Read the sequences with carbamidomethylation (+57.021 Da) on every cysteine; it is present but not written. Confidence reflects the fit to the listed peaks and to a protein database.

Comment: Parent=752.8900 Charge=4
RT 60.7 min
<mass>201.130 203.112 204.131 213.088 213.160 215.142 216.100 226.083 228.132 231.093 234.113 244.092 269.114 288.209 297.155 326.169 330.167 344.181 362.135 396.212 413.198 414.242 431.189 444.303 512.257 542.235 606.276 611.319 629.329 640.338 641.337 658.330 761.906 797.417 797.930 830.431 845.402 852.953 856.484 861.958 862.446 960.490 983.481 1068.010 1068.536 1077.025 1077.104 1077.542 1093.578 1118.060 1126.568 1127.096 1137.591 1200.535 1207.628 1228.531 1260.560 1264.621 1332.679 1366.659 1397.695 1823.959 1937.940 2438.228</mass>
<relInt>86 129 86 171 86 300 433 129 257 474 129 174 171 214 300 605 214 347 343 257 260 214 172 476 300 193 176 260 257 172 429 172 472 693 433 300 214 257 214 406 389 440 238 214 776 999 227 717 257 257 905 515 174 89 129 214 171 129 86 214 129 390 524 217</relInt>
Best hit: ITEVQSVVSQNTEALQGAHTEINDLRR (0.90)
Mods: none | Calculated monoisotopic mass: 3007.5323 Da | Cleavages seen: 12 of 26 | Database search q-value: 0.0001 | Neutral mass: 3007.531 Da | Residues whose order the peaks leave open: I1-T2, V4-Q5, S9-N11, L15-Q16, G17-D24, L25-R27
Fragment matches:
444.303,y3
641.337,y11^2
761.906,y13^2
797.417,y14^2
861.958,y15^2
1823.959,y16
1077.025,y19^2
1126.568,y20^2
2438.228,y22
1397.695,y25^2
215.142,b2
344.181,b3
658.330,b6
856.484,b8
1207.628,y10-17
1264.621,y11-17
852.953,y15-18^2
960.490,y17-18^2
1068.536,y19-17^2
1118.060,y20-17^2
326.169,b3-18
640.338,b6-18
228.132,internal VQ
330.167,internal TEV
431.189,internal SQNT

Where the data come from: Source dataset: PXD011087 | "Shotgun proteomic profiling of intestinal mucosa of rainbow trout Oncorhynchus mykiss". The biological material was derived from Oncorhynchus mykiss. Recorded for this sample: material: posterior intestinal mucosa; treatment: mock exposure (sterile tryptic soya broth); time: 3 days post exposure; extract: FASP tryptic digest. The peptides come from proteins digested with trypsin. For these measurements the instrument was TripleTOF 5600.